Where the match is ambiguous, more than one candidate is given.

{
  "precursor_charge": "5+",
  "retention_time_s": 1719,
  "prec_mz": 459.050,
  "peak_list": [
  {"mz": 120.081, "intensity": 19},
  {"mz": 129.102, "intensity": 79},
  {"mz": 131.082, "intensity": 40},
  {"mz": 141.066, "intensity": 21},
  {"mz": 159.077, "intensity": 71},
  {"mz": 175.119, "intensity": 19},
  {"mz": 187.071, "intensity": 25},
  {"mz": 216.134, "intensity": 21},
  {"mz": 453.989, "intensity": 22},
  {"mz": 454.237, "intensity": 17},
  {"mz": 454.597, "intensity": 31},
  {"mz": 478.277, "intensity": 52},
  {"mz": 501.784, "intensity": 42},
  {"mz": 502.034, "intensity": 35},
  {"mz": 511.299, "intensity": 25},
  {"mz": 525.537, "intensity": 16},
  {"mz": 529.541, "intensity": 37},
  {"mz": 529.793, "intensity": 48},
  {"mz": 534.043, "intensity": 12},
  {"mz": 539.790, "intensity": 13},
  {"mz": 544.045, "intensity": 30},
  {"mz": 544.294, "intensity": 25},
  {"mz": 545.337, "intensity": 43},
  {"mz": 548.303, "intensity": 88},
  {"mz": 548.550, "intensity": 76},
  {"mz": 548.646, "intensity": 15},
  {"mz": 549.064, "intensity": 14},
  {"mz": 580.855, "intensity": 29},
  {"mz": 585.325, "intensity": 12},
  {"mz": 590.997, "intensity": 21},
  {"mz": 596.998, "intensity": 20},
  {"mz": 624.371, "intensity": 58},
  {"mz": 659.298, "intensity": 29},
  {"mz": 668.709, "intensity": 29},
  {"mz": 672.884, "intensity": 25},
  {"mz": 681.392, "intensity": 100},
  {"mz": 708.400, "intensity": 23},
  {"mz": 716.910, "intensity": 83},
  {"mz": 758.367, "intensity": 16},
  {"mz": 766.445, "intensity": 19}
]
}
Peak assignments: 120.08 -> imm. F, 131.08 -> a2, 141.07 -> b2-18, 159.08 -> b2, 175.12 -> y1, 187.07 -> GE internal, 216.13 -> SK internal, 454.60 -> y11^3, 478.28 -> y12^3, 511.30 -> y13^3, 545.34 -> y8^2, 580.86 -> y9^2, 597.00 -> y15^3, 624.37 -> y10^2, 668.71 -> y17^3, 672.88 -> y11-17^2, 681.39 -> y11^2, 708.40 -> y12-17^2, 716.91 -> y12^2, 766.45 -> y13^2
Peptide matches:
* TGESKEQVANSAFVERVRKR	very strong, 99%
Modified residues: none
Molecular formula: C96H163N33O32
Backbone bonds with an ion: 10 of 19
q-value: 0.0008
Taxon: Homo sapiens
Precursor neutral mass: 2290.214 Da
Residues whose order the peaks leave open: T1-G2, S4-K5, E6-Q7, F13-K19

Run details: Species listed for the study: Escherichia coli and Homo sapiens. Sample conditions: strain: A549; material: cells. Protease: none. Instrument and fragmentation method: Orbitrap Exploris 480, HCD.